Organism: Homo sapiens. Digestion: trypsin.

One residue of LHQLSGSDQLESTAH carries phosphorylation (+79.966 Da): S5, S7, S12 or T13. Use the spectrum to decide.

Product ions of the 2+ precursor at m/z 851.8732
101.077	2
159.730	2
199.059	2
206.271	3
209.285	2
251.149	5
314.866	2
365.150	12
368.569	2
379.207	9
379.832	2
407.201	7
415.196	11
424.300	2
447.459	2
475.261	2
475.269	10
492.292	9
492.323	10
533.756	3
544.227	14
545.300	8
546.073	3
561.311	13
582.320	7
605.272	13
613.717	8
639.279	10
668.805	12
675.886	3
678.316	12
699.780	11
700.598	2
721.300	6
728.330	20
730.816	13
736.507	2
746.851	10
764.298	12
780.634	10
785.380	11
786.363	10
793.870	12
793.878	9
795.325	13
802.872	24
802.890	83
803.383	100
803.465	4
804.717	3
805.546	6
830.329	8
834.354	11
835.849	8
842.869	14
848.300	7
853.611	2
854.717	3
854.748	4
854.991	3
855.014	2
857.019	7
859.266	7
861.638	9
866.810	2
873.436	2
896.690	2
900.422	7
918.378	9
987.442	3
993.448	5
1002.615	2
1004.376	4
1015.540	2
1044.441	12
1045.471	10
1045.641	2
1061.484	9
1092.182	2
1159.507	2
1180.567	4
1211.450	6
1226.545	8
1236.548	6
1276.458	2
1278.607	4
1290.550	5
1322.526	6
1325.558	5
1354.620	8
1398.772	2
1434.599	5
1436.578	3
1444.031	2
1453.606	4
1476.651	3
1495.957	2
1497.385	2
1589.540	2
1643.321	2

The peptide is LHQLS[Phospho]GSDQLESTAH; the site is S5. The signal assigned to y9 at 987.442 and y10 at 1044.441 is compatible with S5 and not with S7. Evidence: y4 at 415.196, y5 at 544.227 and y10 at 1044.441. Fits S5. Does not fit S12. Take y4 at 415.196, y5 at 544.227 and y10 at 1044.441: this evidence fits S5 and not T13.

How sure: 0.95
Ions assigned:
m/z 251.15: b2
m/z 379.21: b3
m/z 415.20: y4
m/z 475.27: b4-NH3
m/z 492.29: b4
m/z 544.23: y5
m/z 561.31: b5-H3PO4
m/z 785.38: y7
m/z 795.33: y14^2
m/z 802.89: prec-H3PO4^2
m/z 842.87: prec-H2O^2
m/z 900.42: y8
m/z 918.38: b8
m/z 987.44: y9
m/z 1044.44: y10
m/z 1159.51: b10
m/z 1211.45: y11
m/z 1226.55: y12-H3PO4
m/z 1354.62: y13-H3PO4
m/z 1434.60: y13-H2O
m/z 1476.65: b13